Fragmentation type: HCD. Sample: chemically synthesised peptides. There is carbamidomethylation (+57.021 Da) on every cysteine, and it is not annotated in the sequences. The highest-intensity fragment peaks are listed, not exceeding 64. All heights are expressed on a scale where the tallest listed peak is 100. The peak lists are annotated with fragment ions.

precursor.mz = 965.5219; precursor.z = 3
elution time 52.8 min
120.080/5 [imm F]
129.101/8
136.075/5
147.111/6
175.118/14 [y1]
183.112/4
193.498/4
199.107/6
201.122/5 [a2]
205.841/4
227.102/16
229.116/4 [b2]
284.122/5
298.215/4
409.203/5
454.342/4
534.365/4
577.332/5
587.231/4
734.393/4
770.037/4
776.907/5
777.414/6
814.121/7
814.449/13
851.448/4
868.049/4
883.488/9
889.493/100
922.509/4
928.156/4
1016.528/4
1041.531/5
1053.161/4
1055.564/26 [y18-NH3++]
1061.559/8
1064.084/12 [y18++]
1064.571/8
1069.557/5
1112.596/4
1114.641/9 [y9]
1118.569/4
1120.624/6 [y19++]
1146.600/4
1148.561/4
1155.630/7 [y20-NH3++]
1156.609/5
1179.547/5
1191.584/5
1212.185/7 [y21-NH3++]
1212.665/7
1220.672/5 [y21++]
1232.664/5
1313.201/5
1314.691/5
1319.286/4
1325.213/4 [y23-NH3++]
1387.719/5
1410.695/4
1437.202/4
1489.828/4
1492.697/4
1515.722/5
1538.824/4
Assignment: LDPELSLPETQSRASRPWPFSLLVR
Probability: 90%
Competing matches: none in contention
PTMs: none; Chemical formula: C131H208N36O38; Mass error: -0.4 ppm; Matched intensity: 22%